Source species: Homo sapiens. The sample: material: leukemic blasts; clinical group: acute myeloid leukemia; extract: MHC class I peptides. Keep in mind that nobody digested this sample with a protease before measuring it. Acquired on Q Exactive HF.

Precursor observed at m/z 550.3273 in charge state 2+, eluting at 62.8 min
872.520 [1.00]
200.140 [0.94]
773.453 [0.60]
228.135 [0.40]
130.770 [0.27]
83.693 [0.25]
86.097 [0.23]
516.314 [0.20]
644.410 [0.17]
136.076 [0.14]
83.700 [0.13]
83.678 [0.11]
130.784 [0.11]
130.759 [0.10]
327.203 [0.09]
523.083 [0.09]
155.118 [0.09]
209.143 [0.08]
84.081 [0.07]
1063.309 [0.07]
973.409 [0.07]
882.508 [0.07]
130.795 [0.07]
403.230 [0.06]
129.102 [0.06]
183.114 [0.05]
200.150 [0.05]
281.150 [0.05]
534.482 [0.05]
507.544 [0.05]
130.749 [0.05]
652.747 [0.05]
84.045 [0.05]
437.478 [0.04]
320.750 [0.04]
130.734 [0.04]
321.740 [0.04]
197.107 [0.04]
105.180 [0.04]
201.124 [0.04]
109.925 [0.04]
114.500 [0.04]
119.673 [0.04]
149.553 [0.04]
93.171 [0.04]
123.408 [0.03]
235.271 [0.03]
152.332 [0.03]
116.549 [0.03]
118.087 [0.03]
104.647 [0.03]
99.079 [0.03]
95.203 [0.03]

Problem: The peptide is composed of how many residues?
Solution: Length: 9 residues.

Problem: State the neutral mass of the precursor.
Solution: Take the m/z, subtract 1.00728, multiply what remains by 2, and you get 1098.640 Da.

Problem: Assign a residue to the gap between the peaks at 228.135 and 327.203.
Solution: Between the peaks lies a gap of 99.068, matching valine (V), for which the residue mass is 99.068.

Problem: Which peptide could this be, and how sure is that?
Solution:
#1 NIVEKLREV	secure, 99%

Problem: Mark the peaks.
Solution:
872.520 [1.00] [y7]
200.140 [0.94] [a2]
773.453 [0.60] [y6]
228.135 [0.40] [b2]
130.770 [0.27] [?]
83.693 [0.25] [?]
86.097 [0.23] [imm L/I]
516.314 [0.20] [y4]
644.410 [0.17] [y5]
136.076 [0.14] [?]
83.700 [0.13] [?]
83.678 [0.11] [?]
130.784 [0.11] [?]
130.759 [0.10] [?]
327.203 [0.09] [b3]
523.083 [0.09] [?]
155.118 [0.09] [?]
209.143 [0.08] [?]
84.081 [0.07] [imm K-NH3]
1063.309 [0.07] [?]
973.409 [0.07] [?]
882.508 [0.07] [?]
130.795 [0.07] [?]
403.230 [0.06] [y3]
129.102 [0.06] [?]
183.114 [0.05] [?]
200.150 [0.05] [?]
281.150 [0.05] [?]
534.482 [0.05] [?]
507.544 [0.05] [?]
130.749 [0.05] [?]
652.747 [0.05] [?]
84.045 [0.05] [imm E-H2O]
437.478 [0.04] [?]
320.750 [0.04] [?]
130.734 [0.04] [?]
321.740 [0.04] [?]
197.107 [0.04] [?]
105.180 [0.04] [?]
201.124 [0.04] [?]
109.925 [0.04] [?]
114.500 [0.04] [?]
119.673 [0.04] [?]
149.553 [0.04] [?]
93.171 [0.04] [?]
123.408 [0.03] [?]
235.271 [0.03] [?]
152.332 [0.03] [?]
116.549 [0.03] [?]
118.087 [0.03] [y1]
104.647 [0.03] [?]
99.079 [0.03] [?]
95.203 [0.03] [?]

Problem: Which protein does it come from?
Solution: Tripartite motif-containing protein 5 (TRIM5, Q9C035), residues 75 to 83.

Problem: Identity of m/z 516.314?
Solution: What appears at m/z 516.314 is y4, namely the last 4 residues (LREV), charge 1+.

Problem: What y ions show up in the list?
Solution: y1, y3, y4, y5, y6 and y7.

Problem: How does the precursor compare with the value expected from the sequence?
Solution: Using the theoretical m/z of 550.3271, one obtains an error of +0.3 ppm.